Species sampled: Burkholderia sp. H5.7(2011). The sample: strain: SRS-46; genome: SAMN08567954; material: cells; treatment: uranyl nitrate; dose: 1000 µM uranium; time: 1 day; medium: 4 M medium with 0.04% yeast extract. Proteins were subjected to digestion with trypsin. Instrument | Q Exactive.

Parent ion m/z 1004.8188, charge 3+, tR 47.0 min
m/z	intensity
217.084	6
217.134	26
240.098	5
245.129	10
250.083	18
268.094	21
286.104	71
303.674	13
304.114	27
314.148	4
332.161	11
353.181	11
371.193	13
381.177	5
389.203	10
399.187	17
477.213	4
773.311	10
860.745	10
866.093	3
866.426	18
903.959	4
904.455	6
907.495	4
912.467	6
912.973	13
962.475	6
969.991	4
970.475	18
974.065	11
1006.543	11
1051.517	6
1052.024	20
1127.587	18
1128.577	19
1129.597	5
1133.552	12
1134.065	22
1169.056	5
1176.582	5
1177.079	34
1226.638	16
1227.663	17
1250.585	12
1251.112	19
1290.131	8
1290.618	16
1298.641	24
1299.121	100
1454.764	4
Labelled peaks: 217.084 = b_2, 286.104 = b_3-H2O, 304.114 = b_3, 314.148 = internal-PFS-H2O, 332.161 = internal-PFS, 399.187 = b_4-H2O, 773.311 = internal-PFSYYD, 903.959 = y_15-NH3^2, 904.455 = y_15-NH3^2 M+1, 907.495 = y_7, 912.467 = y_15^2, 969.991 = y_16^2, 1051.517 = y_17^2, 1127.587 = y_9, 1176.582 = y_19^2, 1226.638 = y_10, 1290.131 = y_21-NH3^2, 1298.641 = y_21^2
Top hit: ESSIPFSYYDQNQQVVGYSREFQLK, probability 90%
PTMs: none
Molecular formula: C136H198N34O44
Theoretical neutral mass: 3011.4301 Da
Precursor error: +1.5 ppm
Backbone bonds with an ion: 10 of 24
Residues the ladder does not order: E1-S2, P5-F6, S7-Y8, Q11-V15, G17-Y18, S19-K25